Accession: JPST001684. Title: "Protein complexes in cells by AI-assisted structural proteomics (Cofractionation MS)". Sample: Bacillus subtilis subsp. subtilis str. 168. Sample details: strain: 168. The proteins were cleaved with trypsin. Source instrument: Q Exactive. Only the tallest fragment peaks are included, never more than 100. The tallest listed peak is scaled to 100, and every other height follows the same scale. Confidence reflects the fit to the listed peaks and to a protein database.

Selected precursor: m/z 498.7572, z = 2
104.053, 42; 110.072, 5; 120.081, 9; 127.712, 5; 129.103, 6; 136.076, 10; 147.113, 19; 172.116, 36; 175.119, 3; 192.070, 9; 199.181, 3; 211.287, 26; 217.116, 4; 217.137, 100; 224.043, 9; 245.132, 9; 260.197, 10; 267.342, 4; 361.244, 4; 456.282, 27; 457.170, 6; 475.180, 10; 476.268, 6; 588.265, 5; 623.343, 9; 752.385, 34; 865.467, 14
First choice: MLEFDTIK
ID confidence: 99%
PTMs: none | Theoretical neutral mass: 995.4998 Da | Error: +0.1 ppm | Cleavages seen: 7 of 7 | Observed mass: 995.500 Da
Peak annotations: immonium M 104.053, immonium F 120.081, y1-H2O+ 129.103, y1+ 147.113, a2+ 217.137, b2+ 245.132, y2+ 260.197, y3+ 361.244, y4+ 476.268, y5+ 623.343, y6+ 752.385, y7+ 865.467